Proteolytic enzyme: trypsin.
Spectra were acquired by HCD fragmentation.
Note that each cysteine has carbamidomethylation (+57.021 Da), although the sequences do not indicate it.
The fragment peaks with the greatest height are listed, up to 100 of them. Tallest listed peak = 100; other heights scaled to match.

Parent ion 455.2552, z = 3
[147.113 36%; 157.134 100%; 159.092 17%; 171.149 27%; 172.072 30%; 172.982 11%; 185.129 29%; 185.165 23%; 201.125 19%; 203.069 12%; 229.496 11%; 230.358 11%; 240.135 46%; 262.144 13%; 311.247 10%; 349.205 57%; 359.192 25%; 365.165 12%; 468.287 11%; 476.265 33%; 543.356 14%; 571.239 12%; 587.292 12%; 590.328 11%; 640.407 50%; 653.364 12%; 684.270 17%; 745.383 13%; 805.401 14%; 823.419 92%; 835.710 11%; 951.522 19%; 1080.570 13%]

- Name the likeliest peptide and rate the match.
  ALVEKPYSLSEK [near certain, 99%]

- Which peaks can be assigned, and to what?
  m/z 157.134: a2
m/z 823.419: y7
m/z 147.113: y1
m/z 476.265: y4
m/z 185.129: b2
m/z 201.125: int(SL)
m/z 951.522: y8
m/z 805.401: y7-H2O
m/z 1080.570: y9
m/z 590.328: y10++

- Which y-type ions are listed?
  y1, y4, y7, y8, y9 and y10.

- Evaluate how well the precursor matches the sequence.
  The calculated value is m/z 455.2538, and the resulting error is +3.1 ppm.